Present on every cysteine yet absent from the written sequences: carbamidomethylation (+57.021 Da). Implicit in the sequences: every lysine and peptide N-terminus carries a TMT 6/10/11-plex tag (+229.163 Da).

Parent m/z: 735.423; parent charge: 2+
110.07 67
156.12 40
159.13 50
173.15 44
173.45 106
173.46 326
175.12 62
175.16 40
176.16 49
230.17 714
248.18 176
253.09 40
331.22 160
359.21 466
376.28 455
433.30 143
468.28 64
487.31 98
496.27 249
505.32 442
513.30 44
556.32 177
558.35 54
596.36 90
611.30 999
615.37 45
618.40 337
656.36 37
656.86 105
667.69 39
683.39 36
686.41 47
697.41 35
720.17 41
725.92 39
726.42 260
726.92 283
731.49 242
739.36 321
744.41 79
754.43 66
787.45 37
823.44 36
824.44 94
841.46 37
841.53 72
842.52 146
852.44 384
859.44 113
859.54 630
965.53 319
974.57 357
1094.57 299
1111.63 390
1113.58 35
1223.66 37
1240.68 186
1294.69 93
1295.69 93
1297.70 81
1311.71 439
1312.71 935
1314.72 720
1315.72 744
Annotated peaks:
376.28	y(1) +K
505.32	y(2) +E
618.40	y(3) +I
731.49	y(4) +L
859.54	y(5) +Q
974.57	y(6) +D
1111.63	y(7) +H
556.32	y(7)++
359.21	b(1) +E
496.27	b(2) +H
611.30	b(3) +D
739.36	b(4) +Q
852.44	b(5) +L
965.53	b(6) +I
1094.57	b(7) +E
487.31	y(2)-H2O
841.53	y(5)-H2O
842.52	y(5)-NH3
331.22	a(1)
468.28	a(2)
824.44	a(5)
726.42	parent-H2O++
253.09	int HD
110.07	imm H
230.17	cleaved tag
726.92	parent-H2O++ M+1
First choice: EHDQLIEK (0.99)
Modifications: only the fixed ones
Formula: C59[13C]8H110N14[15N]2O20
Calculated monoisotopic mass: 1468.8291 Da
Species: Homo sapiens
Neutral mass: 1468.831 Da

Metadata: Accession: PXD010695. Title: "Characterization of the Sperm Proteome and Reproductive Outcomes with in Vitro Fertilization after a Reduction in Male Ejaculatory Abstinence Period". The sample under study is from Homo sapiens. Sample conditions: material: sperm from semen; clinical group: normal. The protease here was trypsin. Fragmentation by HCD; spectra measured on Orbitrap Fusion.